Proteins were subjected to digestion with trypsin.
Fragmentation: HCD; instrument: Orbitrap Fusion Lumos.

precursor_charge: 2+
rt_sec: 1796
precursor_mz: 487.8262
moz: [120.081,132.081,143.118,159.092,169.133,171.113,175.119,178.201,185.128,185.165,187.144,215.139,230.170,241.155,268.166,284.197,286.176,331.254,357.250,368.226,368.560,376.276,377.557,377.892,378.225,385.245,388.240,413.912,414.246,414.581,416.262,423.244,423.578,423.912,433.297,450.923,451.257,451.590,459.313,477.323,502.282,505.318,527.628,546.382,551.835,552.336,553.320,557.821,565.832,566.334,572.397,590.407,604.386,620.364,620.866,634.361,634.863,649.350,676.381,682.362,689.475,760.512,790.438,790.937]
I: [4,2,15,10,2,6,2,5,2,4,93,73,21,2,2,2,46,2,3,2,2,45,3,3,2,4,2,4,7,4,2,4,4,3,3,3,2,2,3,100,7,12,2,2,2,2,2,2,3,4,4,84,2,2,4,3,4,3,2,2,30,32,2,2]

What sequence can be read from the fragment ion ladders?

The precursor appears at m/z 487.8262 with charge 2+; its neutral mass is 973.638 Da.

The y-ion series, read from the C-terminus, with a start of 19.018 (water plus a proton):
y1 376.276: +357.258 = K(+229.16)
y2 477.323: +101.047 = T
y3 590.407: +113.084 = L/I
y4 689.475: +99.068 = V
y5 760.512: +71.037 = A
The whole peptide (MH+) lies 214.13 above the last y ion, matching a gap that could be L/I + T

The b series is read from the N-terminus and starts from a proton (1.007):
b2 215.139: +214.132 = a gap that could be L/I + T
b3 286.176: +71.037 = A
b4 385.245: +99.069 = V
Spacing between the final b ion and MH+ minus water: 571.39 = a gap of unknown composition

From these steps alone: (214.132 Da)AVLTK[TMT6plex]. I and L are not distinguished.

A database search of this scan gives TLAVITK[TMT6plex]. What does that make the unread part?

214.132 Da is TL, whose residues add up to 214.132.
Calculated mass 973.637 Da; observed 973.638 Da.

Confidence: 0.95
Fragment ions:
y1	376.276
y2	477.323
y3	590.407
y4	689.475
y5	760.512
b2	215.139
b3	286.176
b4	385.245
y2-H2O	459.313
y3-H2O	572.397
b3-H2O	268.166
a2	187.144
a4	357.250
int. AV-CO	143.118
int. AV	171.113
int. LA	185.128
int. LAV	284.197
intact tag	230.170